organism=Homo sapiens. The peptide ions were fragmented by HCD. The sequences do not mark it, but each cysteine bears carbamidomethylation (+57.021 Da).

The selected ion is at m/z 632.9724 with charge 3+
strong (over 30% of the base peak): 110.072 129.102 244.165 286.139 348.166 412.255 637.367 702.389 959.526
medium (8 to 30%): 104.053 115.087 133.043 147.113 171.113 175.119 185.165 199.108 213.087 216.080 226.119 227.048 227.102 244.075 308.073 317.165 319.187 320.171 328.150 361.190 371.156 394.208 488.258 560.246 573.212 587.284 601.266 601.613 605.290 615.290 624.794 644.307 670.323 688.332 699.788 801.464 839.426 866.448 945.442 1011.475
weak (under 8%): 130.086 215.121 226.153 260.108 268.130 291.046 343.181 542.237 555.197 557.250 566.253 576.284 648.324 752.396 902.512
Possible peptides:
- KTMPETPTGDSDPQPAPK - almost certain
Molecular formula: C80H129N21O30S
Calculated mass: 1895.8935 Da
Intensity explained: 43%
Bonds covered: 10 of 17
From protein: Sperm protein associated with the nucleus on the X chromosome B1 (SPANXB1, Q9NS25)
Protein positions: 29-46
Protein's organism: Homo sapiens
Measured neutral mass: 1895.895 Da
Residues whose order the peaks leave open: K1-M3, P4-E5, P7-T8, G9-D10, P13-Q14, P15-A16
Peak assignments: 104.053 = immonium M | 129.102 = y1-H2O | 130.086 = y1-NH3 | 147.113 = y1 | 226.153 = y2-H2O | 244.165 = y2 | 319.187 = y6^2 | 328.150 = internal-PET | 343.181 = b3-H2O | 361.190 = b3 | 371.156 = internal-PTGD | 394.208 = internal-PQPA | 412.255 = y4 | 573.212 = internal-PTGDSD | 587.284 = b5 | 605.290 = y12^2 | 637.367 = y6 | 670.323 = b6-H2O | 688.332 = b6 | 752.396 = y7 | 839.426 = y8 | 1011.475 = y10